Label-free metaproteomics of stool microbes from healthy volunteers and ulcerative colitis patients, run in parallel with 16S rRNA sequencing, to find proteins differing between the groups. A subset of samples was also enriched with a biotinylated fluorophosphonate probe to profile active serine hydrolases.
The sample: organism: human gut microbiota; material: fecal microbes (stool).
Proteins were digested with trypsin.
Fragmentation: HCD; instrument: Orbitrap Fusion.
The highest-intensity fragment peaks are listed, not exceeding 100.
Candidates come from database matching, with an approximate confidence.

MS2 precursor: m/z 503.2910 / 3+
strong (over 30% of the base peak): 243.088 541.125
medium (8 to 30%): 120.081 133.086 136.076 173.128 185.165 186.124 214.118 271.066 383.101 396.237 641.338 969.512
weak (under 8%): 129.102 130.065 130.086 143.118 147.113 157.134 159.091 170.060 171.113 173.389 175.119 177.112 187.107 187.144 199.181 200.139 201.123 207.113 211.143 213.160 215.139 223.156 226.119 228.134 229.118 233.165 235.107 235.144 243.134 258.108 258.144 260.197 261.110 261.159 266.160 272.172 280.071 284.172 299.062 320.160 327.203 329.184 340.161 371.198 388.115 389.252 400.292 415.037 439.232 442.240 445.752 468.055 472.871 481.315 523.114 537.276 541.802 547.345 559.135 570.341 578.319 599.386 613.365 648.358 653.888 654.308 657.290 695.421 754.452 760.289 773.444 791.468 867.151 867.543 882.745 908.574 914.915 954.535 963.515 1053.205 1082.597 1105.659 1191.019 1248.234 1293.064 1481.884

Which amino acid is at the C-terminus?
It is lysine (K).

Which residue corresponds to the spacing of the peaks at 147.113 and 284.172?
The observed gap, 137.059, agrees with the residue mass of histidine (H), 137.059.

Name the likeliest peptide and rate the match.
VINVLSQIAQSAHK, probability 99%

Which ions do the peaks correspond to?
147.113 -> y1, 284.172 -> y2, 442.240 -> y4, 641.338 -> y6, 969.512 -> y9, 1082.597 -> y10, 541.802 -> y10(2+), 648.358 -> y12(2+), 213.160 -> b2, 327.203 -> b3, 754.452 -> b7, 129.102 -> y1-H2O, 130.086 -> y1-NH3, 266.160 -> y2-H2O, 185.165 -> a2

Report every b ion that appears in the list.
b2, b3 and b7.

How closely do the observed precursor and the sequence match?
The calculated m/z equals 503.2912; accordingly, the error equals -0.4 ppm.

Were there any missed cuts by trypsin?
There are none.

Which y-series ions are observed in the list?
y1, y2, y4, y6, y9, y10 and y12.